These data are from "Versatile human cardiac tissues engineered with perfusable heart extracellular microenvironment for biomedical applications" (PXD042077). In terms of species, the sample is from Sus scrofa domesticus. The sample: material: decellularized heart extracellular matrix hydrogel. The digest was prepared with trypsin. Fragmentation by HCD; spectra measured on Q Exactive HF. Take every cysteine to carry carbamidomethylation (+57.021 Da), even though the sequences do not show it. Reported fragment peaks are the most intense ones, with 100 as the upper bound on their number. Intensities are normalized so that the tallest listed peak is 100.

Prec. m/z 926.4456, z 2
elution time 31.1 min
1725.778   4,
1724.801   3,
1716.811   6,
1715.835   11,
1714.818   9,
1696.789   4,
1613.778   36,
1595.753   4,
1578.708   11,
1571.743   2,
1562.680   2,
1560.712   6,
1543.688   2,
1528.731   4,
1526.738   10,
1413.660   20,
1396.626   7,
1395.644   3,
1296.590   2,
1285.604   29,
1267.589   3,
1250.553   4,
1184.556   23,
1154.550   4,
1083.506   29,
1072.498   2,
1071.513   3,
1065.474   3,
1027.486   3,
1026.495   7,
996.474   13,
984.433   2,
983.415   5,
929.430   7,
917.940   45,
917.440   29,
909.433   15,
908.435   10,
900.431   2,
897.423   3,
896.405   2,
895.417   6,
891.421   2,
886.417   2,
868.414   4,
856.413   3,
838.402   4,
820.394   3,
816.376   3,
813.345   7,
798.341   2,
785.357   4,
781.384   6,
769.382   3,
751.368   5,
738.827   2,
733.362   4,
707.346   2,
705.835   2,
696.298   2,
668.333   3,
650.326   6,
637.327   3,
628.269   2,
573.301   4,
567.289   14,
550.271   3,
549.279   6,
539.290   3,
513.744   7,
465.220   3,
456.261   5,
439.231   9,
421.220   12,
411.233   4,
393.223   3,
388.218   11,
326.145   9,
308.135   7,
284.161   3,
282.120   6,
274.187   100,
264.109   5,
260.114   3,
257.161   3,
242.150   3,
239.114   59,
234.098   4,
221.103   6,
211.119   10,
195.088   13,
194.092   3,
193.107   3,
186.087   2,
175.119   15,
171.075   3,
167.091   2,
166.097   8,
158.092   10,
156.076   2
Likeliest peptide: HTSLQTTSAGSGSFTDVR
ID confidence: 99%
Competing matches: none close
PTMs: none
Chemical formula: C76H122N24O30
Mass error: +0.4 ppm
Bonds covered: 13 of 17
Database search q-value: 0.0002
Precursor neutral mass: 1850.877 Da
Annotated peaks: 175.119 y1 | 274.187 y2 | 637.327 y5 | 781.384 y7 | 868.414 y8 | 996.474 y10 | 1083.506 y11 | 1184.556 y12 | 1285.604 y13 | 1413.660 y14 | 1526.738 y15 | 1613.778 y16 | 1714.818 y17 | 239.114 b2 | 326.145 b3 | 439.231 b4 | 567.289 b5 | 668.333 b6 | 769.382 b7 | 856.413 b8 | 1071.513 b11 | 1578.708 b16 | 158.092 y1-NH3 | 257.161 y2-NH3 | 1267.589 y13-H2O | 1395.644 y14-H2O | 1396.626 y14-NH3 | 1595.753 y16-H2O | 221.103 b2-H2O | 308.135 b3-H2O | 421.220 b4-H2O | 549.279 b5-H2O | 650.326 b6-H2O | 751.368 b7-H2O | 838.402 b8-H2O | 909.433 b9-H2O | 211.119 a2 | 411.233 a4 | 539.290 a5 | 917.440 parent-H2O++ | 917.940 parent-NH3++ | 242.150 internal-LQ | 1715.835 y17 isotope